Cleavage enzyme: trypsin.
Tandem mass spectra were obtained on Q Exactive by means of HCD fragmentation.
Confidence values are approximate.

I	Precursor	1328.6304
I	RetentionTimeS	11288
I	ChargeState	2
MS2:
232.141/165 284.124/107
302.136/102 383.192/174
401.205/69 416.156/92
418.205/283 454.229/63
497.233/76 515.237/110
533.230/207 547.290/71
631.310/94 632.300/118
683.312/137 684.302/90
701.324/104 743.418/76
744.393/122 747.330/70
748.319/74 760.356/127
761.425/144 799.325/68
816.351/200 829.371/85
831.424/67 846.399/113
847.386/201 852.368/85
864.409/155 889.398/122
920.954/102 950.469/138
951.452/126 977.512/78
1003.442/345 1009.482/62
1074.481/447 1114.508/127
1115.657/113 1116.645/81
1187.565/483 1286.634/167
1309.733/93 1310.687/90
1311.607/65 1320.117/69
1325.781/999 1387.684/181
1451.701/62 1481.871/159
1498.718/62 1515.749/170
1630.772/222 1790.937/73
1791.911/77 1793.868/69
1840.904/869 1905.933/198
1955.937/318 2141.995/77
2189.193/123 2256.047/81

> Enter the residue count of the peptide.
24 residues long.

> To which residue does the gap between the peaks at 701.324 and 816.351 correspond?
Spacing 115.027 -> aspartate (D), residue mass 115.027.

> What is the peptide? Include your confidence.
EATVNWDPIDQTVLANEQVDADGR
Chance of being right: 0.99

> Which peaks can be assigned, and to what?
| m/z | ion |
|---|---|
| 232.141 | y2 |
| 284.124 | b3-H2O |
| 302.136 | b3 |
| 383.192 | b4-H2O |
| 401.205 | b4 |
| 416.156 | int(NWD) |
| 418.205 | y4 |
| 454.229 | int(PIDQ) |
| 497.233 | b5-H2O |
| 533.230 | y5 |
| 632.300 | y6 |
| 683.312 | b6-H2O |
| 684.302 | b6-NH3 |
| 701.324 | b6 |
| 760.356 | y7 |
| 799.325 | b7-NH3 |
| 816.351 | b7 |
| 889.398 | y8 |
| 920.954 | y17++ |
| 1003.442 | y9 |
| 1074.481 | y10 |
| 1187.565 | y11 |
| 1286.634 | y12 |
| 1320.117 | p-NH3++ |
| 1387.684 | y13 |
| 1498.718 | y14-NH3 |
| 1515.749 | y14 |
| 1630.772 | y15 |
| 1840.904 | y17 |
| 1955.937 | y18 |
| 2141.995 | y19 |
| 2256.047 | y20 |

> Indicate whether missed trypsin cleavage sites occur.
None were missed.